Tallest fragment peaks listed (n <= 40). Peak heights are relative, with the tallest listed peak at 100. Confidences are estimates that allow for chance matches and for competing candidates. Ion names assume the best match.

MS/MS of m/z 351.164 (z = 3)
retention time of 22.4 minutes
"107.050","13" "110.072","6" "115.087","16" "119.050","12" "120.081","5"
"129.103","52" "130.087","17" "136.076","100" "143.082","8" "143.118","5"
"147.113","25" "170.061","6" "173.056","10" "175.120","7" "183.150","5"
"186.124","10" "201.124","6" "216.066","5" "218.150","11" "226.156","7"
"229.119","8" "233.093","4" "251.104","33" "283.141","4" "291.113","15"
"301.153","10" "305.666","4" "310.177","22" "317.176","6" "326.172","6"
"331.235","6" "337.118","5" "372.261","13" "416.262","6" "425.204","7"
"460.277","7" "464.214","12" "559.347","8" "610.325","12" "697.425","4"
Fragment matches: 129.103 y1-H2O | 130.087 y1-NH3 | 136.076 imm(Y) | 147.113 y1 | 186.124 GK internal | 251.104 a2 | 301.153 GKD internal | 305.666 y5²⁺ | 310.177 y2 | 425.204 y3 | 464.214 YGKD internal | 610.325 y5
Sequence: DYYGKDYK
Match confidence: 99%
Close rivals: nothing close
Explained intensity: 59% | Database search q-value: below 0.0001 | Source protein: DNA-directed RNA polymerase subunit beta' (rpoC, A0AAE6M8H3) | Neutral mass: 1050.470 Da | Order not shown by the fragments: D1-Y3, G4-K5

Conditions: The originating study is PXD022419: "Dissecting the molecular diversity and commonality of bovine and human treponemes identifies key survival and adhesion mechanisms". Proteolysis was carried out with trypsin. MS instrument: Q Exactive.